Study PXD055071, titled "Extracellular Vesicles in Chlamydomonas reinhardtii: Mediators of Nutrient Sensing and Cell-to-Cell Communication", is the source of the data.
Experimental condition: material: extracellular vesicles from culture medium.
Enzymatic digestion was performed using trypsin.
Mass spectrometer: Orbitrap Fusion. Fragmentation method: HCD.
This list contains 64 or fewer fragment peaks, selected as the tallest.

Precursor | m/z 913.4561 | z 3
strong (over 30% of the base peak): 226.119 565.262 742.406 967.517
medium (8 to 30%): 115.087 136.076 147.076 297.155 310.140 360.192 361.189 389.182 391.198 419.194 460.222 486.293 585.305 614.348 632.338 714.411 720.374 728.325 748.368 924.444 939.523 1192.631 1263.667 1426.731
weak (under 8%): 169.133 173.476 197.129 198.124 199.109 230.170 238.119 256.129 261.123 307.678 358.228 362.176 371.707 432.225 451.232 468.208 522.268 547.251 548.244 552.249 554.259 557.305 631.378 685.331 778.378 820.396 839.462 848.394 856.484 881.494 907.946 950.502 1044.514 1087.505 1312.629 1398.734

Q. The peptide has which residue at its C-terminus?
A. Q, glutamine.

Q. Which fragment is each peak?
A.
147.08 y1
310.14 y2
468.21 y4
565.26 y5
728.33 y6
924.44 y8
1087.51 y9
1312.63 y11
358.23 b1
486.29 b2
614.35 b3
742.41 b4
839.46 b5
967.52 b6
1192.63 b8
1263.67 b9
1426.73 b10
547.25 y5-H2O
950.50 b6-NH3
714.41 a4
939.52 a6
1398.73 a10
169.13 int. PV-CO
197.13 int. PV
198.12 int. QP-CO
199.11 int. PT
226.12 int. QP
238.12 int. PTG-H2O
256.13 int. PTG
261.12 int. YP
297.16 int. PQA
360.19 int. YPV
389.18 int. YPQ
419.19 int. YPTG
451.23 int. QPQP
460.22 int. PQAY
522.27 int. PQPQA
552.25 int. YPQY
585.31 int. PQYPV
685.33 int. PQPQAY
748.37 int. PQYPVY
136.08 immonium Y
230.17 tag ion

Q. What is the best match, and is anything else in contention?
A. [TMT6plex]-QQQQPQPQAYPQYPVYPTGYQ
Conf.: 99%
Close rivals: none

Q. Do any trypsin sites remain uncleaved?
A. There are none.